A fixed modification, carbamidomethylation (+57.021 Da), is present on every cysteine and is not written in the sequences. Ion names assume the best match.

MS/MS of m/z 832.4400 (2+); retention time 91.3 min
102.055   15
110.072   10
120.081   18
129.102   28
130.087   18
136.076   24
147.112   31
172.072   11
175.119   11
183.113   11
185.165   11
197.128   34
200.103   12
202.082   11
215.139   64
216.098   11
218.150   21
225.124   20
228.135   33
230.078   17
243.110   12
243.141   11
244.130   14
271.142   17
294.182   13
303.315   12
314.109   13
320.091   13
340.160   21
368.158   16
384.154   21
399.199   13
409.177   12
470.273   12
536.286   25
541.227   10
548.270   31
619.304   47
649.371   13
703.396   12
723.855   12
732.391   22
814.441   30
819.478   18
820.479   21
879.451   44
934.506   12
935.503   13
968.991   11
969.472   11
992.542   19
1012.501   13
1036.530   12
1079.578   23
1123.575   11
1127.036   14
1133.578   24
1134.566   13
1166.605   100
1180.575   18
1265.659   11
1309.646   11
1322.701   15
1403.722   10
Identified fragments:
y1	147.112
y2	218.150
y5	548.270
y6	619.304
y7	732.391
y8	879.451
y9	992.542
y10	1079.578
y11	1166.605
y12	1265.659
y13	1322.701
b2	228.135
b4	399.199
y1-H2O	129.102
y1-NH3	130.087
internal GVS	244.130
internal NGV	271.142
immonium F	120.081
Best hit: LNNGVSSLFIASQDAK 99%
Modifications: none; Monoisotopic mass: 1662.8577 Da; Precursor error: +4.7 ppm; Cleavages seen: 12 of 15; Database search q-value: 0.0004; Observed mass: 1662.865 Da; Peptide ends: one end was not made by the enzyme

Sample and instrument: The protein sample was treated with trypsin for digestion. Fragmentation used: HCD.